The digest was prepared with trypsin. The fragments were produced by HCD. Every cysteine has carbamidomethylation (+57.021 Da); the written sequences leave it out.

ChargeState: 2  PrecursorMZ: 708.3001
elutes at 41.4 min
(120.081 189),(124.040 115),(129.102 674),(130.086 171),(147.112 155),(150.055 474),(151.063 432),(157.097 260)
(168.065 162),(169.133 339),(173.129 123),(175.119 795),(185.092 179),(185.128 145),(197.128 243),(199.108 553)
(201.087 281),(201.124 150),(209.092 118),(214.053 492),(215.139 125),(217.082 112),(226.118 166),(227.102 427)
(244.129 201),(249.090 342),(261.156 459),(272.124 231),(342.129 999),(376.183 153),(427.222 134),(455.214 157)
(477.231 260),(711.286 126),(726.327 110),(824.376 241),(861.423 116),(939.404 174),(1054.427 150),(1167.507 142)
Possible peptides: {"TM(+15.99)LDDLCNFDR": 0.99}
Elemental formula: C57H90N16O22S2; Calculated mass: 1414.5857 Da; Matched intensity: 21%; Bonds covered: 6 of 10; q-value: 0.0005; Order taken from the database: T1-M2, C7-D10
Fragment matches: 175.119 (y1 +R), 711.286 (y5), 824.376 (y6 +L), 939.404 (y7 +D), 1054.427 (y8 +D), 1167.507 (y9 +L), 249.090 (b2 +TM(+15.99)), 185.092 (b2-CH4SO), 120.081 (imm. F)